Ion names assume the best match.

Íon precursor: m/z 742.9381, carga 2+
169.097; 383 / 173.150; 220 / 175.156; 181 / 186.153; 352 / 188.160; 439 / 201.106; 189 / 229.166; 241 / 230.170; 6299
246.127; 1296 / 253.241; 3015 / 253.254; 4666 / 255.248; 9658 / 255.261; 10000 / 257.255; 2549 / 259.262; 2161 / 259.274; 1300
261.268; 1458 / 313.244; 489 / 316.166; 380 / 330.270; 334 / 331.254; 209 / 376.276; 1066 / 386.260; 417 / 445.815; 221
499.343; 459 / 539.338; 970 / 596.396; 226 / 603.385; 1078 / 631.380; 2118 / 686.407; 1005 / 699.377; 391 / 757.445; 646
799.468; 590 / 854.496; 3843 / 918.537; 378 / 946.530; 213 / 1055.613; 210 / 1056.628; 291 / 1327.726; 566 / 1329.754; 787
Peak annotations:
whole tag 230.170
y5+ 854.496
b3+ 631.380
a2+ 246.127
a3+ 603.385
y1+ 376.276
y3+ 686.407
y2+ 539.338
y4+ 757.445
b5+ 799.468
int PAF 316.166
a6+ 918.537
b6+ 946.530
What it could be:
#1 C[Carbamidomethyl]IK[TMT6plex]PAFYK[TMT6plex] 99%
Molecular formula: C65[13C]8H115N13[15N]2O15S
Theoretical neutral mass: 1483.8627 Da
Cleavages seen: 5 of 7
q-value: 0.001
Precursor neutral mass: 1483.862 Da
Stretches of unproven order: C1-K3

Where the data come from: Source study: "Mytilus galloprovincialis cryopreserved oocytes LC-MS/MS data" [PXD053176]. Sample organism: Mytilus galloprovincialis. The sample: material: oocytes; multiplexed conditions: seawater control, DMSO 1.5 M, ethylene glycol 1.5 M, each cryoprotectant with flash freezing or monitored slow freezing; fraction: 7. The enzyme used for digestion was trypsin. The instrument used was LTQ Orbitrap Elite.